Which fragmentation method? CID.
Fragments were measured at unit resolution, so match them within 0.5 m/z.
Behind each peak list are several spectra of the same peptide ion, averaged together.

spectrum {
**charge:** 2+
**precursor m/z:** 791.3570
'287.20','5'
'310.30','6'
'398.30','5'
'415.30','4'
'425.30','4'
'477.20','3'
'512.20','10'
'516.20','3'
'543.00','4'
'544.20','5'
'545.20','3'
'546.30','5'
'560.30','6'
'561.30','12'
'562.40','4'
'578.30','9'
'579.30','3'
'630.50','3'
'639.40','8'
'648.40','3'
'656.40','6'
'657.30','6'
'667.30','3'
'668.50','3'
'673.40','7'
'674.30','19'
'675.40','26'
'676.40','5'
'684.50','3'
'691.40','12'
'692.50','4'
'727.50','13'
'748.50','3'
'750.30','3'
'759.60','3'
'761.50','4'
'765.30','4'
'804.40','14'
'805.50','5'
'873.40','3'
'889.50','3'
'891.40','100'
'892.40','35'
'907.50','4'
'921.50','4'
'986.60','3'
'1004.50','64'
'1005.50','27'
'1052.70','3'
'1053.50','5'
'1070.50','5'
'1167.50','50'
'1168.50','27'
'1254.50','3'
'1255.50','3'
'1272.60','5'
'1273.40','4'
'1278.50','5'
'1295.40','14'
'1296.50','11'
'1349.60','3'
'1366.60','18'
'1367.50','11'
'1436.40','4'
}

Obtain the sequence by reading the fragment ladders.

Converting the precursor at m/z 791.3570 (2+) to neutral mass gives 1580.699 Da.

Here is the y series, read from the C-terminus and starting from water plus a proton (19.018):
y2 310.30: +291.28 = a gap that may be K/Q + Y (this step gives no order)
y3 425.30: +115.00 = D
y4 512.20: +86.90 = S
y5 675.40: +163.20 = Y
y6 804.40: +129.00 = E
y7 891.40: +87.00 = S
y8 1004.50: +113.10 = L/I
y9 1167.50: +163.00 = Y
y11 1366.60: +199.10 = a gap that may be A + K/Q (this step gives no order)
From the last y ion up to MH+: 215.11 = a gap that may be K/Q + S, or N + T (this step gives no order)

b fragments, read from the N-terminus, starting with one proton (1.007):
b(n) 287.20: +286.19 = residues not identified by this step
b(n) 415.30: +128.10 = K/Q
b(n) 578.30: +163.00 = Y
b(n) 691.40: +113.10 = L/I
b(n) 907.50: +216.10 = a gap that may be C + L/I, or D + T, or E + S (this step gives no order)
b(n) 1070.50: +163.00 = Y
b(n) 1272.60: +202.10 = a gap that may be A + M, or C + V, or D + S, or T + T (this step gives no order)
Interval from the last b ion to the full peptide (MH+ less H2O): 291.10 = a gap that may be K/Q + Y (this step gives no order)

Joining the ladders at b 287.20 and y 1366.60: 71.09 = A

The steps fix {215.11}A(K/Q)YLSEYSD{291.28}, where a mass stands for residues that they leave open. L stands for leucine or isoleucine, which have the same mass.

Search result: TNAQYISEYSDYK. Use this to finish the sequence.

215.11 Da is TN, whose residues add up to 215.091.
291.28 Da is YK, whose residues add up to 291.158.
Whole peptide: calculated 1580.699 Da, measured 1580.699.

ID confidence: firm, 99%
Identified fragments: b3 (287.20), y2 (310.30), b4-NH3 (398.30), b4 (415.30), y3 (425.30), y4 (512.20), b5-H2O (560.30), b5-NH3 (561.30), b5-NH3 isotope (562.40), b5 (578.30), b5 isotope (579.30), y10²⁺ (648.40), y5-H2O (657.30), b6-H2O (673.40), b6-NH3 (674.30), y5 (675.40), y5 isotope (676.40), b6 (691.40), b6 isotope (692.50), b7-NH3 (761.50), y6 (804.40), y6 isotope (805.50), y7-H2O (873.40), b8-H2O (889.50), y7 (891.40), y7 isotope (892.40), b8 (907.50), y8 (1004.50), y8 isotope (1005.50), b9-NH3 (1053.50), b9 (1070.50), y9 (1167.50), y9 isotope (1168.50), b11-H2O (1254.50), b11-NH3 (1255.50), b11 (1272.60), b11 isotope (1273.40), y10-NH3 (1278.50), y11-NH3 (1349.60), y11 (1366.60), y11 isotope (1367.50)